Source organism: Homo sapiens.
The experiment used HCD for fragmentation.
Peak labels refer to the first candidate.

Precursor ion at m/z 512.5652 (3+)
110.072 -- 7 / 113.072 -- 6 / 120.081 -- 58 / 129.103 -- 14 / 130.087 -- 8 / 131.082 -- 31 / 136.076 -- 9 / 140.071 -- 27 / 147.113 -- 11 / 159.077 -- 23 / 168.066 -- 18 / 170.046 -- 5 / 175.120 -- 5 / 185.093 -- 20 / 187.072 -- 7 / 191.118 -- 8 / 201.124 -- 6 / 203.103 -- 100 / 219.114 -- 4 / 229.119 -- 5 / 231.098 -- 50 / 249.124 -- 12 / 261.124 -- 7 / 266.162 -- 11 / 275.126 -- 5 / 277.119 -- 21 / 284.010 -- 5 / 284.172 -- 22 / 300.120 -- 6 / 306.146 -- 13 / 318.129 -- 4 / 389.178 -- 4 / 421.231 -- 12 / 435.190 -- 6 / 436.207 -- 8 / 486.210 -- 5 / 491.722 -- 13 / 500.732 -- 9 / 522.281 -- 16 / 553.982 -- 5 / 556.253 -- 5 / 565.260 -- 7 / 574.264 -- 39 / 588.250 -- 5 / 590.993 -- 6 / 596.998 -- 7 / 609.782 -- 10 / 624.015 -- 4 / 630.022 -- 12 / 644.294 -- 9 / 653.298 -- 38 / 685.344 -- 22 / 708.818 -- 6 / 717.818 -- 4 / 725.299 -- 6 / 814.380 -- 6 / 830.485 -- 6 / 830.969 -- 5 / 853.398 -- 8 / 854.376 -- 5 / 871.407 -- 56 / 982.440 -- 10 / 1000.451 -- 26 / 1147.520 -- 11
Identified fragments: 147.113 -> y1 +K, 284.172 -> y2 +H, 421.231 -> y3 +H, 522.281 -> y4 +T, 685.344 -> y5 +Y, 814.380 -> y6 +E, 871.407 -> y7 +G, 436.207 -> y7^2+, 1000.451 -> y8 +E, 500.732 -> y8^2+, 1147.520 -> y9 +F, 574.264 -> y9^2+, 609.782 -> y10^2+ +A, 653.298 -> y11^2+ +S, 717.818 -> y12^2+ +E, 231.098 -> b2 +TE, 318.129 -> b3 +S, 129.103 -> y1-H2O, 130.087 -> y1-NH3, 266.162 -> y2-H2O, 853.398 -> y7-H2O, 854.376 -> y7-NH3, 982.440 -> y8-H2O, 491.722 -> y8-H2O^2+, 565.260 -> y9-H2O^2+, 644.294 -> y11-H2O^2+, 708.818 -> y12-H2O^2+, 300.120 -> b3-H2O, 203.103 -> a2, 131.082 -> int SA-CO, 159.077 -> int SA, 187.072 -> int EG, 191.118 -> int AF-CO, 219.114 -> int AF, 249.124 -> int FE-CO, 275.126 -> int HH, 277.119 -> int FE, 306.146 -> int SAF, 435.190 -> int ESAF, 110.072 -> Imm-H, 120.081 -> Imm-F, 136.076 -> Imm-Y
First choice: TESAFEGEYTHHK, high
Molecular formula: C67H94N18O24 | Monoisotopic mass: 1534.6688 Da | Error: +3.2 ppm | Share of listed intensity explained: 81% | Backbone bonds with an ion: 12 of 12 | From protein: Methionine-R-sulfoxide reductase B3 (MSRB3, Q8IXL7) | Position in protein: 67-79 | Protein's organism: Homo sapiens | Precursor neutral mass: 1534.674 Da | Stretches of unproven order: none